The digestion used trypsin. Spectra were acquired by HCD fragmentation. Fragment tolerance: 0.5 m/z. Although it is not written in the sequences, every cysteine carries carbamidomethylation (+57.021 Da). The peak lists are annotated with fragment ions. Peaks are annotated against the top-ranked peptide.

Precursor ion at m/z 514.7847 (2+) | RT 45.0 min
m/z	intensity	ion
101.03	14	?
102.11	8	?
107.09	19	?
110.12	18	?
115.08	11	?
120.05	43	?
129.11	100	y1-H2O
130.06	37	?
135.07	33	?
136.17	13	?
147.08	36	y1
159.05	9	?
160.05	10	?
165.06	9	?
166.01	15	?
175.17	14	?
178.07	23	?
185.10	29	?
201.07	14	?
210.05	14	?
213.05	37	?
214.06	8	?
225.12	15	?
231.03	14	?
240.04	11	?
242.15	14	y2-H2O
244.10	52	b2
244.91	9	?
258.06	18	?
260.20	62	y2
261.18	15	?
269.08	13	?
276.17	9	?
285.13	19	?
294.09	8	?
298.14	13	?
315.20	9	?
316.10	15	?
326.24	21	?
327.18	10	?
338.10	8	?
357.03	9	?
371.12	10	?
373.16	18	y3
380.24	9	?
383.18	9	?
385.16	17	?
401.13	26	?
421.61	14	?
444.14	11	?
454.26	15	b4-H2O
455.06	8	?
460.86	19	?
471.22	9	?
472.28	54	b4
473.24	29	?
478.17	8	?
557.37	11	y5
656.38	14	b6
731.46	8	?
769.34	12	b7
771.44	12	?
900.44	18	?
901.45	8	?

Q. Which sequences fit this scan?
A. ENLDSPLLK
Probability: 0.95

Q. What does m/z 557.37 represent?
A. m/z 557.37 represents y5, namely the last 5 residues (SPLLK), charge 1+.